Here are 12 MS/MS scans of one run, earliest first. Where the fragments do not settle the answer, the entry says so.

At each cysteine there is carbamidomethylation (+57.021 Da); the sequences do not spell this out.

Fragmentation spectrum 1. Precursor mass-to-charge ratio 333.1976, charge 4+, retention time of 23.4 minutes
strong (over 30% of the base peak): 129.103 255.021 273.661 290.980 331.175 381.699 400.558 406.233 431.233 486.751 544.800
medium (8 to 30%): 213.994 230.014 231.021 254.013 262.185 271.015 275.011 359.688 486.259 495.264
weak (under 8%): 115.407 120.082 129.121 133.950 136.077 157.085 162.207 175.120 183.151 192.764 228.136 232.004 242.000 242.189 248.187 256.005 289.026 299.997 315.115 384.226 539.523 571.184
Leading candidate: LKVQVTDTNRR
Probability correct: 99%
Competing matches: n/a
Modified residues: none | From protein: Exocyst complex component 6 (EXOC6, Q8TAG9) | Neutral mass: 1328.761 Da
Fragment assignments:
175.120	y1
228.136	VQ internal
242.189	b2
273.661	y4²⁺
331.175	y5²⁺
381.699	y6²⁺
384.226	b7-NH3²⁺
406.233	y10³⁺
431.233	y7²⁺
486.259	y8-H2O²⁺
486.751	y8-NH3²⁺
495.264	y8²⁺
544.800	y9²⁺

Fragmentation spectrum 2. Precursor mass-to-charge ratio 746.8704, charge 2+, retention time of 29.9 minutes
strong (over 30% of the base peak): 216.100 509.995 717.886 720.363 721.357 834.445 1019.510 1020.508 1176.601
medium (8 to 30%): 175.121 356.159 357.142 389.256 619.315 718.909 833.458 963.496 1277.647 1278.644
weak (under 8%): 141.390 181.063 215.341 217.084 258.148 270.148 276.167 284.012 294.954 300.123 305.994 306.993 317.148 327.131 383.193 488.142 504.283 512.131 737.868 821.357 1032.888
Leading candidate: SQTGVGELTTQN[+0.9840]TR
Probability correct: 55%
Competing matches: SQTGVGELTTQ[+0.9840]NTR - 45%
The fragments leave the site open.
From protein: Exocyst complex component 4 (EXOC4, Q96A65) | Neutral mass: 1491.726 Da
Fragment assignments, assuming the first:
175.121	y1
216.100	b2
217.084	N[+0.9840]T internal
258.148	TGV internal
276.167	y2
300.123	b3-NH3
317.148	b3
356.159	b4-H2O
357.142	b4-NH3
721.357	y6
737.868	precursor-H2O²⁺
834.445	y7
963.496	y8
1020.508	y9
1176.601	y11
1277.647	y12
1278.644	y12 M+1

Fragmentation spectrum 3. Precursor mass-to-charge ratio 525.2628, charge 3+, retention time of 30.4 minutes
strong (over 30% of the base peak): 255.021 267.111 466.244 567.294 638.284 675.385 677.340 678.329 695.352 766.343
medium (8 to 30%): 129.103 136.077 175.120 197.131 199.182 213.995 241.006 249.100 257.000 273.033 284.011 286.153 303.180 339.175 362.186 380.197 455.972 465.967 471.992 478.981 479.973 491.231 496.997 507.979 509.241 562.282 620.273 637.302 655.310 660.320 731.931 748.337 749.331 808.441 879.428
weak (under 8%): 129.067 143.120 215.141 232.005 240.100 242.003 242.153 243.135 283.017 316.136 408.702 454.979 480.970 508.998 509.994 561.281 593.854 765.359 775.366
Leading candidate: EHIEQ[+0.9840]QIQTYQR
Probability correct: 95%
Competing matches: EHIEQQ[+0.9840]IQTYQR - 5%
The fragments leave the site open.
Modified residues: deamidation on Q5 | From protein: Exocyst complex component 7 (EXOC7, Q9UPT5) | Neutral mass: 1572.767 Da
Fragment assignments, assuming the first:
136.077	immonium Y
175.120	y1
215.141	IE-CO internal
242.153	QI internal
243.135	IE internal
249.100	b2-H2O
267.111	b2
286.153	y2-NH3
303.180	y2
339.175	y5-H2O²⁺
362.186	b3-H2O
380.197	b3
466.244	y3
491.231	b4-H2O
509.241	b4
567.294	y4
620.273	b5-H2O
638.284	b5
677.340	y5-H2O
678.329	y5-NH3
695.352	y5
748.337	b6-H2O
766.343	b6
808.441	y6
879.428	b7

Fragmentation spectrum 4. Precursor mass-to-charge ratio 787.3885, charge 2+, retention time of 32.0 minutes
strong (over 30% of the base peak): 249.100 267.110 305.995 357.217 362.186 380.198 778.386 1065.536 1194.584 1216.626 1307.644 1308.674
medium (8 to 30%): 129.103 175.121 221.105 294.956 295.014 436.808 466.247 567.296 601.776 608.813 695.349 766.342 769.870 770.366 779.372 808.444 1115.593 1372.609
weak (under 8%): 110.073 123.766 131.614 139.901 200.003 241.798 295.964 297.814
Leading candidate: EHIEQQ[+0.9840]IQTYQR
Probability correct: 55%
Competing matches: EHIEQ[+0.9840]QIQTYQR - 45%
The fragments leave the site open.
From protein: Exocyst complex component 7 (EXOC7, Q9UPT5) | Neutral mass: 1572.762 Da
Fragment assignments, assuming the first:
110.073	immonium H
175.121	y1
249.100	b2-H2O
267.110	b2
362.186	b3-H2O
380.198	b3
466.247	y3
567.296	y4
695.349	y5
766.342	b6
778.386	precursor-H2O²⁺
808.444	y6
1065.536	y8
1194.584	y9
1307.644	y10

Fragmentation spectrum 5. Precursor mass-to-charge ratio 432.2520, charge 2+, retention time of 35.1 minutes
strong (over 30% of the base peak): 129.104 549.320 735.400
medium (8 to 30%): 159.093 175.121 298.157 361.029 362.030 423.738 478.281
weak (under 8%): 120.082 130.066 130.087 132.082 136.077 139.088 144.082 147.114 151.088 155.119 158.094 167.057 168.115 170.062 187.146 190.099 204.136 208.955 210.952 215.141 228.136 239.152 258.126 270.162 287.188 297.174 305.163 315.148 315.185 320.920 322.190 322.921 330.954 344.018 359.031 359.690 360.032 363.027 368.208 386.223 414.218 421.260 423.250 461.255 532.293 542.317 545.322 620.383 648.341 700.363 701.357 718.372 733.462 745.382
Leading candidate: KWAGVFR
Probability correct: 99%
Competing matches: n/a
Modified residues: none | From protein: Exocyst complex component 6 (EXOC6, Q8TAG9) | Neutral mass: 862.489 Da
Fragment assignments:
120.082	immonium F
158.094	y1-NH3
159.093	immonium W
175.121	y1
228.136	AGV internal
258.126	WA internal
287.188	a2
297.174	b2-H2O
298.157	b2-NH3
305.163	y2-NH3
315.148	WAG internal
315.185	b2
322.190	y2
359.690	y6-NH3²⁺
368.208	b3-H2O
386.223	b3
414.218	WAGV internal
421.260	y3
423.250	precursor-H2O²⁺
423.738	precursor-NH3²⁺
461.255	y4-NH3
478.281	y4
532.293	y5-NH3
542.317	b5
549.320	y5
718.372	y6-NH3
735.400	y6

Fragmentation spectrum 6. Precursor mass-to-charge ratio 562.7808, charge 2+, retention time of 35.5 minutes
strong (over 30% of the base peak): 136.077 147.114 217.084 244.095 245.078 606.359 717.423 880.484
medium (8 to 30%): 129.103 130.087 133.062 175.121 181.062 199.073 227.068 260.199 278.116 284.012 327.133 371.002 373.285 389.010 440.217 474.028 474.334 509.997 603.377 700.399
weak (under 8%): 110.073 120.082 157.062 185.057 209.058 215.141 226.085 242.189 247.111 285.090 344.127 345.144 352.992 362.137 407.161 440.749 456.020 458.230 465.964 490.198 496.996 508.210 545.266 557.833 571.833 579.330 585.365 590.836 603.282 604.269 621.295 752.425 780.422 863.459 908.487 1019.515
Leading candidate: DQ[+0.9840]YNETLLK
Probability correct: 85%
Competing matches: DQYNETLLK via the M+1 peak - 15%
The extra dalton could be deamidation or an isotope peak.
Modified residues: deamidation on Q2 | From protein: Exocyst complex component 6 (EXOC6, Q8TAG9) | Neutral mass: 1123.547 Da
Fragment assignments, assuming the first:
129.103	y1-H2O
130.087	y1-NH3
136.077	immonium Y
147.114	y1
215.141	TL internal
217.084	a2
226.085	NE-H2O internal
227.068	b2-H2O
242.189	y2-H2O
244.095	NE internal
245.078	b2
260.199	y2
278.116	YN internal
327.133	NET-H2O internal
345.144	NET internal
373.285	y3
407.161	Q[+0.9840]YN internal
440.749	y7²⁺
458.230	NETL internal
474.334	y4
508.210	YNET internal
585.365	y5-H2O
603.377	y5
700.399	y6-NH3
717.423	y6
863.459	y7-NH3
880.484	y7

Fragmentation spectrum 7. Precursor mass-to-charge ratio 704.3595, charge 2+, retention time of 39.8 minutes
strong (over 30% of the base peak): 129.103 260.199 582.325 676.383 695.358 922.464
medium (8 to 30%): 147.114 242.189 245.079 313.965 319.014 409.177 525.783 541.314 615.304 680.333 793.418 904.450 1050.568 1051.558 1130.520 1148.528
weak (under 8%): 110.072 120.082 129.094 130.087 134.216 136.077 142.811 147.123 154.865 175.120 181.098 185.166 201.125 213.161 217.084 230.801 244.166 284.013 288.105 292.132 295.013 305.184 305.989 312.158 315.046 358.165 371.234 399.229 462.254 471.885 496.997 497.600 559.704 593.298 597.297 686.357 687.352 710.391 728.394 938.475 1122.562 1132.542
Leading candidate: EDIKEISMSDLK
Probability correct: 99%
Competing matches: n/a
Modified residues: none | From protein: Exocyst complex component 6 (EXOC6, Q8TAG9) | Neutral mass: 1406.704 Da
Fragment assignments:
129.103	y1-H2O
130.087	y1-NH3
147.114	y1
201.125	IS internal
217.084	a2
242.189	y2-H2O
245.079	b2
260.199	y2
358.165	b3
371.234	IKE internal
462.254	y4
525.783	y9²⁺
582.325	y10²⁺
593.298	y5
597.297	b5-H2O
615.304	b5
680.333	y6
695.358	precursor-H2O²⁺
728.394	b6
793.418	y7
904.450	y8-H2O
922.464	y8
1050.568	y9
1130.520	b10-H2O
1148.528	b10

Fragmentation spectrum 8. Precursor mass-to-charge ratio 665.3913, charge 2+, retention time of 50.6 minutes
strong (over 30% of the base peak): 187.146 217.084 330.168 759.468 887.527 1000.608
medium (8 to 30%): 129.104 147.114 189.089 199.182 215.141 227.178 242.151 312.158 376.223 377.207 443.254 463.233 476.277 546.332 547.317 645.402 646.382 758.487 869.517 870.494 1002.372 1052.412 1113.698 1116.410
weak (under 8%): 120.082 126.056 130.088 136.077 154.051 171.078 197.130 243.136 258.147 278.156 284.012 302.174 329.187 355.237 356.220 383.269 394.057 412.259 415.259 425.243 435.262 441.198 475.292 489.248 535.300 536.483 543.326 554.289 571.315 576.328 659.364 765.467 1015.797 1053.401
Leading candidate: SELIQLVAVTQ[+0.9840]K
Probability correct: 99%
Competing matches: n/a
Modified residues: deamidation on Q11 | From protein: Exocyst complex component 7 (EXOC7, Q9UPT5) | Neutral mass: 1328.768 Da
Fragment assignments:
129.104	y1-H2O
130.088	y1-NH3
147.114	y1
189.089	a2
199.182	LI-CO internal
215.141	EL-CO internal
217.084	b2
227.178	LI internal
242.151	IQ internal
243.136	EL internal
258.147	y2-H2O
302.174	a3
312.158	b3-H2O
330.168	b3
355.237	LIQ internal
356.220	ELI internal
377.207	y3
383.269	LVAV internal
412.259	QLVA internal
415.259	a4
425.243	b4-H2O
435.262	y8-H2O²⁺
443.254	b4
476.277	y4
547.317	y5
554.289	b5-NH3
571.315	b5
646.382	y6
759.468	y7
869.517	y8-H2O
870.494	y8-NH3
887.527	y8
1000.608	y9
1113.698	y10

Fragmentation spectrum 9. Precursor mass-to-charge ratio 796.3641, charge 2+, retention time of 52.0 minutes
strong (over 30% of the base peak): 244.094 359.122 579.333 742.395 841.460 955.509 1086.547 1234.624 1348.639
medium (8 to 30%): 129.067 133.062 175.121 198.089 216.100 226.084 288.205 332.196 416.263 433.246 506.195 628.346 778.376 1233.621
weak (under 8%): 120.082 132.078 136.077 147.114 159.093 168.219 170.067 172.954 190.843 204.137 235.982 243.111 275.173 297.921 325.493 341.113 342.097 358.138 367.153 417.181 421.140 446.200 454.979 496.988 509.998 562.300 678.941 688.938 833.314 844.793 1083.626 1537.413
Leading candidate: N[+0.9840]QDFMNVYYQIR
Probability correct: 60%
Competing matches: NQ[+0.9840]DFMNVYYQIR - 30%
The fragments leave the site open.
From protein: Exocyst complex component 7 (EXOC7, Q9UPT5) | Neutral mass: 1590.714 Da
Fragment assignments, assuming the first:
120.082	immonium F
136.077	immonium Y
175.121	y1
216.100	a2
226.084	b2-H2O
244.094	b2
288.205	y2
341.113	b3-H2O
342.097	b3-NH3
359.122	b3
416.263	y3
506.195	b4
562.300	y4-NH3
579.333	y4
742.395	y5
833.314	b7-NH3
841.460	y6
955.509	y7
1086.547	y8
1233.621	y9
1234.624	y9 M+1
1348.639	y10

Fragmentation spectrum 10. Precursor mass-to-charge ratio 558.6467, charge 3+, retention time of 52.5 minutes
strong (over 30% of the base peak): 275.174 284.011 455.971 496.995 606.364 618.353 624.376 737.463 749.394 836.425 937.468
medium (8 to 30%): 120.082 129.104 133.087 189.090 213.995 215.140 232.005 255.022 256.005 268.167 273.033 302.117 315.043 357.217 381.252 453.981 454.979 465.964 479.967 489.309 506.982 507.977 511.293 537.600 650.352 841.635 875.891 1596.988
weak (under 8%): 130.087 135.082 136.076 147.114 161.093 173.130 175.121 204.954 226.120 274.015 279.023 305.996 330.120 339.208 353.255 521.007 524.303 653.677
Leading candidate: N[+0.9840]KLPGLITSMETIGAK
Probability correct: 99%
Competing matches: n/a
Modified residues: deamidation on N1 | From protein: Exocyst complex component 7 (EXOC7, Q9UPT5) | Neutral mass: 1672.918 Da
Fragment assignments:
129.104	y1-H2O
130.087	y1-NH3
147.114	y1
161.093	TS-CO internal
189.090	TS internal
215.140	IT internal
226.120	b2-H2O
268.167	LPG internal
275.174	y3
339.208	b3-H2O
357.217	b3
381.252	LPGL internal
489.309	y5
511.293	b5
606.364	b6-H2O
618.353	y6
624.376	b6
650.352	y13-H2O²⁺
737.463	b7
749.394	y7
836.425	y8
937.468	y9

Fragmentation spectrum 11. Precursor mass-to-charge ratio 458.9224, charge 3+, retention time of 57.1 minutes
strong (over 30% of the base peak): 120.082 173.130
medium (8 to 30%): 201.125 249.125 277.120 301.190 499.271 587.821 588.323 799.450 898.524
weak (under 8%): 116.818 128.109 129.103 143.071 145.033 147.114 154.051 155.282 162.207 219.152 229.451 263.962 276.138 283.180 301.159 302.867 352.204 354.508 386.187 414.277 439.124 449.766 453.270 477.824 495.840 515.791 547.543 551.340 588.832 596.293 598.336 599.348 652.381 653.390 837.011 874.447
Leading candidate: SIFQ[+0.9840]VFTHLPGK
Probability correct: 99%
Competing matches: n/a
Modified residues: deamidation on Q4 | From protein: Exocyst complex component 6 (EXOC6, Q8TAG9) | Neutral mass: 1373.745 Da
Fragment assignments:
120.082	immonium F
129.103	y1-H2O
147.114	y1
173.130	a2
201.125	b2
249.125	FT internal
277.120	FQ[+0.9840] internal
283.180	y3-H2O
301.190	y3
352.204	THL internal
386.187	FTH internal
414.277	y4
449.766	y8²⁺
499.271	FTHL internal
551.340	y5
587.821	y10²⁺
588.323	y10²⁺ M+1
652.381	y6
799.450	y7
898.524	y8

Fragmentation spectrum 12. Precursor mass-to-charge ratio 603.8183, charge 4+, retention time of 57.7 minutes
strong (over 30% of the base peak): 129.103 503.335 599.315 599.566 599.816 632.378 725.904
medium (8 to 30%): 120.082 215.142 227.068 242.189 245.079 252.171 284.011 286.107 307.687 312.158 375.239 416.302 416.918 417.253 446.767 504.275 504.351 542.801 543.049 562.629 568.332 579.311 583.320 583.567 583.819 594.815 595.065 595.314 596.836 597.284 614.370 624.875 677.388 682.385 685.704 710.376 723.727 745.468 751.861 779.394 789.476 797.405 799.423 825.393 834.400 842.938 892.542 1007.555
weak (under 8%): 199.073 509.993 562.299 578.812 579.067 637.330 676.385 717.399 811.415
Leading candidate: EDIKEISM[+15.9949]SDLKDFLESIRK
Probability correct: 99%
Competing matches: n/a
Modified residues: oxidation on M8 | From protein: Exocyst complex component 6 (EXOC6, Q8TAG9) | Neutral mass: 2411.244 Da
Fragment assignments:
120.082	immonium F
129.103	y1-H2O
227.068	b2-H2O
242.189	IK internal
245.079	b2
252.171	y4²⁺
307.687	y5-H2O²⁺
416.302	y3
416.918	y10³⁺
417.253	y10³⁺ M+1
446.767	y7²⁺
503.335	y4
542.801	y18⁴⁺
543.049	y18⁴⁺ M+1
562.299	y14³⁺
562.629	y14³⁺ M+1
568.332	y9²⁺
599.315	precursor-H2O⁴⁺
599.566	precursor-NH3⁴⁺
599.816	precursor-NH3⁴⁺ M+1
614.370	y5-H2O
624.875	y10²⁺
632.378	y5
682.385	y11²⁺
685.704	y17³⁺
710.376	b6-H2O
725.904	y12²⁺
745.468	y6
751.861	b13-H2O²⁺
797.405	b7-H2O
799.423	y13²⁺
825.393	b14-H2O²⁺
834.400	b14²⁺
842.938	y14²⁺
1007.555	y8

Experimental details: Species of origin: Homo sapiens. Protease used: trypsin. The fragments were produced by HCD.